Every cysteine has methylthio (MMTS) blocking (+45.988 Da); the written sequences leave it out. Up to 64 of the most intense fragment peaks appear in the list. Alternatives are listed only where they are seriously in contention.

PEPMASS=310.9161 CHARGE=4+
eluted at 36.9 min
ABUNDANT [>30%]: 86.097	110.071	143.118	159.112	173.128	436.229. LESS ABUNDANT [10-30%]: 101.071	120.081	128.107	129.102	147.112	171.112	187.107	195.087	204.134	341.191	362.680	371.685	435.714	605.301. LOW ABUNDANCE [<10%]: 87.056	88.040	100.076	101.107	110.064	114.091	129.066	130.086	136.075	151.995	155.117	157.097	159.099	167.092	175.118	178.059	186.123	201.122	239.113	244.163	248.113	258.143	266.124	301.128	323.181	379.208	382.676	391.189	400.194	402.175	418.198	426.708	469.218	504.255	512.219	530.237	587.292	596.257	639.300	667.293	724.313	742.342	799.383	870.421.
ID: TVGIAGHTYHGK
Estimated confidence: secure, 99%
Calculated mass: 1239.6360 Da; Intensity explained: 72%; Bond coverage: 10 of 11; Protein match: Alpha-factor-transporting ATPase (STE6, P12866); Location: 1035-1046; Observed mass: 1239.635 Da; Residues the ladder does not order: T1-V2
Explained peaks: 86.097: imm. L/I, 101.071: int. AG-28, 101.107: imm. K, 110.071: imm. H, 129.066: int. AG, 129.102: y1-18, 130.086: y1-17, 136.075: imm. Y, 143.118: int. GI-28, 147.112: y1, 157.097: int. VG, 167.092: int. GH-28, 171.112: int. GI, 173.128: a2, 186.123: y2-18, 187.107: y2-17, 195.087: int. GH, 201.122: b2, 204.134: y2, 239.113: int. HT, 258.143: b3, 266.124: int. AGH, 301.128: int. YH, 323.181: y3-18, 341.191: y3, 362.680: y6-18^2, 371.685: y6^2, 379.208: int. IAGH, 391.189: y7-18^2, 400.194: y7^2, 402.175: int. HTY, 426.708: y8-18^2, 435.714: y8^2, 504.255: y4, 587.292: y5-18, 605.301: y5, 799.383: y7, 870.421: y8

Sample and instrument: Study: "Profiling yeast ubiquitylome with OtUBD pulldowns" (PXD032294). Organism: Saccharomyces cerevisiae. Recorded for this sample: material: whole cell lysate, affinity pulldown eluate; medium: YPD; time: mid-exponential phase. Proteins were digested with trypsin. MS used: Q Exactive.